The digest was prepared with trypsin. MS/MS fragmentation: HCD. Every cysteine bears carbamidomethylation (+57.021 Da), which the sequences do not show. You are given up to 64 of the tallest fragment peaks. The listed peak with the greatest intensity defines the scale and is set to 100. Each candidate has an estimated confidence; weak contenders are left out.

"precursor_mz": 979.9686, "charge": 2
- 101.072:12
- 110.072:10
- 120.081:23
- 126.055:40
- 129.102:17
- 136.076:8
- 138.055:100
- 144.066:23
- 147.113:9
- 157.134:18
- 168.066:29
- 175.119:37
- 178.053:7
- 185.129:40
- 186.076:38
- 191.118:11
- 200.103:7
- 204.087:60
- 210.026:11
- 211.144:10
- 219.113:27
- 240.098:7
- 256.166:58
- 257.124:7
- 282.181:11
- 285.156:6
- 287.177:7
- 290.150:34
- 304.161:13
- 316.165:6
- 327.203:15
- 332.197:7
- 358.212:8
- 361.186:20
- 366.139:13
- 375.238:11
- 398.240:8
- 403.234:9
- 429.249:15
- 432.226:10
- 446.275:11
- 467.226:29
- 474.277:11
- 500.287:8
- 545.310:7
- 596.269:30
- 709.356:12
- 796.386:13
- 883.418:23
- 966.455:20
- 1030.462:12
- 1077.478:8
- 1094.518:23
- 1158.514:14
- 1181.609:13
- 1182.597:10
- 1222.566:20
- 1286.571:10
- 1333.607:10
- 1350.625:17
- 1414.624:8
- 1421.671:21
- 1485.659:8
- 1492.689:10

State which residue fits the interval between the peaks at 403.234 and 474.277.
Measured gap 71.043 versus residue mass 71.037: a match to alanine (A).

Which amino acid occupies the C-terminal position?
R, arginine.

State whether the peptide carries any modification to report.
Yes. Modification list: oxidation on M10.

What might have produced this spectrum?
ALAFAAQQQM(ox)SSIEYER
Estimated probability: 99%

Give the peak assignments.
- y_1 +R, 175.119
- y_2 +E, 304.161
- y_3 +Y, 467.226
- y_4 +E, 596.269
- y_5 +I, 709.356
- y_6 +S, 796.386
- y_7 +S, 883.418
- y_8 +M(ox), 1030.462
- y_9 +Q, 1158.514
- y_10 +Q, 1286.571
- y_11 +Q, 1414.624
- y_12 +A, 1485.659
- b_2 +AL, 185.129
- b_3 +A, 256.166
- b_4 +F, 403.234
- b_5 +A, 474.277
- b_6 +A, 545.310
- y_8-CH4SO, 966.455
- y_9-CH4SO, 1094.518
- y_10-CH4SO, 1222.566
- y_11-CH4SO, 1350.625
- y_12-CH4SO, 1421.671
- a_2, 157.134
- a_4, 375.238
- a_5, 446.275
- internal AFA, 290.150
- internal LAF, 332.197
- internal AFAA, 361.186
- imm. Q, 101.072
- imm. F, 120.081
- imm. Y, 136.076

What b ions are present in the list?
b2, b3, b4, b5 and b6.

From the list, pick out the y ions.
y1, y2, y3, y4, y5, y6, y7, y8, y9, y10, y11 and y12.